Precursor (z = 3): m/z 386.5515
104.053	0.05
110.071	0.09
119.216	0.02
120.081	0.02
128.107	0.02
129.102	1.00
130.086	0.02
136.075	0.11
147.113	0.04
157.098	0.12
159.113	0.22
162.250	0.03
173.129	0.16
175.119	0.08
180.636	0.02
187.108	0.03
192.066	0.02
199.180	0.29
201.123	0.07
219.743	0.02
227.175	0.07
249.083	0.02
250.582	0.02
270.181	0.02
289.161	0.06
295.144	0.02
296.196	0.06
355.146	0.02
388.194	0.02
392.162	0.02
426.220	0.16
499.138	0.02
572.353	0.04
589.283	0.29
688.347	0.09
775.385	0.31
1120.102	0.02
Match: GVLLSVYHNR - 0.99
Modified residues: none
Calculated monoisotopic mass: 1156.6353 Da
Error: -2.3 ppm
Explained intensity: 88%
Backbone bonds with an ion: 8 of 9
Measured neutral mass: 1156.633 Da
Residues whose order the peaks leave open: G1-V2
Assigned peaks:
110.071	immonium H
129.102	a2+
136.075	immonium Y
157.098	b2+
159.113	int SV-CO
173.129	int LS-CO
175.119	y1+
187.108	int SV
199.180	int LL-CO
201.123	int LS
227.175	int LL
270.181	b3+
289.161	y2+
295.144	y4++
388.194	y6++
426.220	y3+
589.283	y4+
688.347	y5+
775.385	y6+

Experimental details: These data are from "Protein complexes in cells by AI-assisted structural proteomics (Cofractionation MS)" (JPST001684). Sample species: Bacillus subtilis subsp. subtilis str. 168. Sample details: strain: 168. Digestion was done with trypsin. What were the spectra measured on? Q Exactive.